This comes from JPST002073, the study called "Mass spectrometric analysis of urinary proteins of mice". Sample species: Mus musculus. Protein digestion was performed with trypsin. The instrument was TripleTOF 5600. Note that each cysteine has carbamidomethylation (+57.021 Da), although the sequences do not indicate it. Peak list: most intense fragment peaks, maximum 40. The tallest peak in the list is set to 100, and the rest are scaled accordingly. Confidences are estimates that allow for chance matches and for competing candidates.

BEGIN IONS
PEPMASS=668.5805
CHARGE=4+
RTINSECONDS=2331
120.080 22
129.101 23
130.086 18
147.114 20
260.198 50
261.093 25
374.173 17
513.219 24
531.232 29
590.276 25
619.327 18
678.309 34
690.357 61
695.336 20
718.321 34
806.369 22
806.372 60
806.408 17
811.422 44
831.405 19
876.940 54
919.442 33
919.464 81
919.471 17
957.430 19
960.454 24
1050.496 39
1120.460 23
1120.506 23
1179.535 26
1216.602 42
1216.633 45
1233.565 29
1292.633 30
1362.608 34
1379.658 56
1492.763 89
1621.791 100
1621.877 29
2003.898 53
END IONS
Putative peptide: KDGETFQLMELYGREPDLSSDIK (fairly high, 90%)
Modifications: none
Elemental formula: C116H183N29O41S
Explained intensity: 59%
Backbone bonds with an ion: 10 of 22
Precursor neutral mass: 2670.293 Da
Order taken from the database: K1-T5, G13-D21
Assignments: immonium F = 120.08; y1-NH3 = 130.09; y1 = 147.11; y2 = 260.20; internal-ME = 261.09; internal-LME = 374.17; b5 = 531.23; b10++ = 590.28; b6 = 678.31; y12++ = 690.36; b7 = 806.37; y14++ = 811.42; y15++ = 876.94; b8 = 919.44; b9 = 1050.50; b10 = 1179.54; y11 = 1216.60; b11 = 1292.63; y12 = 1379.66; y13 = 1492.76; y14 = 1621.79